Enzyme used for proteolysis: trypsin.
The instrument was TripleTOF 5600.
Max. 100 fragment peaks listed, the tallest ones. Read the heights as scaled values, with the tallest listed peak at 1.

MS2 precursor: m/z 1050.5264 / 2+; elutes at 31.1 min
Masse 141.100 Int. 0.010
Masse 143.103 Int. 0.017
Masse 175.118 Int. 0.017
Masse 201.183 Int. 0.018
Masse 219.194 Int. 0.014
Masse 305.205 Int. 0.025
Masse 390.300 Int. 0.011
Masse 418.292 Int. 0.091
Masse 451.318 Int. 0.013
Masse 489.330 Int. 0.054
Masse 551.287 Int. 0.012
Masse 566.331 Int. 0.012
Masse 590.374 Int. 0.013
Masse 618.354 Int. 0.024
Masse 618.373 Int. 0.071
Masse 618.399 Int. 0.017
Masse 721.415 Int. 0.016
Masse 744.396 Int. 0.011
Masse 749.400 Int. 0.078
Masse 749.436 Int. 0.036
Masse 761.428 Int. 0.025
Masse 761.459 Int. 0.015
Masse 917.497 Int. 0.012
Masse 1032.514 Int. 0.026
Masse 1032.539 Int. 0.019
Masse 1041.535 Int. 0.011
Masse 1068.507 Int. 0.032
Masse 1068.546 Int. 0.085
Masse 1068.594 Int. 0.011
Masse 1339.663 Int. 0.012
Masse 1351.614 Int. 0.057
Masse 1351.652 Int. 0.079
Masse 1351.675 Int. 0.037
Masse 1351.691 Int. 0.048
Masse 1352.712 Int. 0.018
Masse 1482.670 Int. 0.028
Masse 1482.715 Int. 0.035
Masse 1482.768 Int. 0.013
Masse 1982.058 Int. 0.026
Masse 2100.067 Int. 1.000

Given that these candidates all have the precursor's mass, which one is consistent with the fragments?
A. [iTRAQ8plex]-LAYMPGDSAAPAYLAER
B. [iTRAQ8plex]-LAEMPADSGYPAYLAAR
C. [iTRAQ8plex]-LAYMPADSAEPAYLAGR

Answer: B

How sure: confident
Assigned peaks: 175.118 -> y1 | 761.428 -> y7 | 1068.546 -> y10 | 1351.675 -> y13 | 1482.715 -> y14 | 418.292 -> b1 | 489.330 -> b2 | 618.373 -> b3 | 917.497 -> b6 | 1032.539 -> b7 | 1339.663 -> b10 | 744.396 -> y7-17 | 390.300 -> a1 | 590.374 -> a3 | 1041.535 -> precursor-18^2+ | 2100.067 -> precursor